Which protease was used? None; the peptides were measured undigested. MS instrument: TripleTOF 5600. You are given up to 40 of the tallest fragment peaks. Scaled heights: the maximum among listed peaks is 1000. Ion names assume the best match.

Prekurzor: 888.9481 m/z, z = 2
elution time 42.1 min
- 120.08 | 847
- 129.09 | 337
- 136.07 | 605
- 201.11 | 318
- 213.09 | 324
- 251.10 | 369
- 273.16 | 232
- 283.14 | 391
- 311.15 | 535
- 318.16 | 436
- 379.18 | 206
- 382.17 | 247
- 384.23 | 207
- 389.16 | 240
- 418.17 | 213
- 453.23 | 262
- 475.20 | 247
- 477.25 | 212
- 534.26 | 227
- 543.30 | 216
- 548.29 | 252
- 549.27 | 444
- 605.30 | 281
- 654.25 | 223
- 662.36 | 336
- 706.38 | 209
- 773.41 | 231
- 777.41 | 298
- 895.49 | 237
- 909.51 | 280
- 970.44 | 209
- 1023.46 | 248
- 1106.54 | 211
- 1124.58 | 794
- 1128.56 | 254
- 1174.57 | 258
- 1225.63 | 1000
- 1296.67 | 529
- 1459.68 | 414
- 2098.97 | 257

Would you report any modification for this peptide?
No modification to report.

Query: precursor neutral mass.
The neutral mass is 1775.882 Da, from (m/z − 1.00728) × 2.

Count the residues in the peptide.
Residues: 15.

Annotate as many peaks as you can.
120.08 → imm(F)
136.07 → imm(Y)
213.09 → y2-NH3
534.26 → b5-H2O
548.29 → internal-DLYR
549.27 → y4
662.36 → y5
777.41 → y6
1106.54 → y9-H2O
1124.58 → y9
1225.63 → y10
1296.67 → y11
1459.68 → y12

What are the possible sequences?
{"GIFYATSFLDLYRNP": "99%"}

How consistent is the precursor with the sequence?
Theoretical m/z 888.9514; mass error -3.7 ppm.

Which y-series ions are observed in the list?
y4, y5, y6, y9, y10, y11 and y12.

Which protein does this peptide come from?
Sortilin-related receptor (SORL1, Q92673), residues 1871 to 1885.